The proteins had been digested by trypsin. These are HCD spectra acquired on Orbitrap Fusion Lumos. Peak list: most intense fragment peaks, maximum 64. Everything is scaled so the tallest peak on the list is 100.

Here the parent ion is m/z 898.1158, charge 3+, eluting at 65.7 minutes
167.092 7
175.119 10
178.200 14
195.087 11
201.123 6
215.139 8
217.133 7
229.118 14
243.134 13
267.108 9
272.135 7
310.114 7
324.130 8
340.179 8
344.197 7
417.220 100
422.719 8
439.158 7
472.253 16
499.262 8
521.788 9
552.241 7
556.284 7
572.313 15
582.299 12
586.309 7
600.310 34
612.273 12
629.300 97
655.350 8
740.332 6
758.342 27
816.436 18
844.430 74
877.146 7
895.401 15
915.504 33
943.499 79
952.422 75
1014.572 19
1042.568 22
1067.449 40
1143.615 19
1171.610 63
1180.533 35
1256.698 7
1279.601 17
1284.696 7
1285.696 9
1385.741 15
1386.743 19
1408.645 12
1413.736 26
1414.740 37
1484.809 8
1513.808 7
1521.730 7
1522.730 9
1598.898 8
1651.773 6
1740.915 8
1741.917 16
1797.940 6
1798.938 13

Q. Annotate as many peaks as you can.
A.
ion	m/z
y1 +R	175.119
y4 +GGQ	417.220
y6 +PD	629.300
y7 +E	758.342
y8 +H	895.401
y9 +G	952.422
y10 +D	1067.449
y11 +L	1180.533
y12 +V	1279.601
y13 +E	1408.645
y14 +L	1521.730
b2 +RD	272.135
b4 +VQ	499.262
b5 +T	600.310
b7 +PF	844.430
b7²⁺	422.719
b8 +V	943.499
b8²⁺	472.253
b9 +V	1042.568
b9²⁺	521.788
b10 +E	1171.610
b10²⁺	586.309
b11 +L	1284.696
b12 +E	1413.736
b15 +VLD	1740.915
b16 +G	1797.940
y6-NH3	612.273
y7-H2O	740.332
b5-H2O	582.299
b6-H2O²⁺	340.179
a5	572.313
a7	816.436
a8	915.504
a9	1014.572
a10	1143.615
a11	1256.698
a12	1385.741
GH-CO internal	167.092
GH internal	195.087
VE-CO internal	201.123
EL-CO internal	215.139
VE internal	229.118
EL internal	243.134
HE internal	267.108
DGH internal	310.114
GHE internal	324.130
PFV internal	344.197
DGHE internal	439.158
b11 isotope	1285.696
a12 isotope	1386.743
b12 isotope	1414.740
y14 isotope	1522.730
b16 isotope	1798.938

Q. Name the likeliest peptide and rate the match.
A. RDVQTPFVVELEVLDGHEPDGGQR - confident

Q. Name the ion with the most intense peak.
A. m/z 417.220, ion y4, the last 4 residues (GGQR), charge 1+.

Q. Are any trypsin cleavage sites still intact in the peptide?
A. Cleavage did not occur after R1; the total is 1.

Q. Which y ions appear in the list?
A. y1, y4, y6, y7, y8, y9, y10, y11, y12, y13 and y14.

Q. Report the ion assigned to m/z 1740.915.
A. m/z 1740.915 is identified as b15, representing the first 15 residues (RDVQTPFVVELEVLD), charge 1+.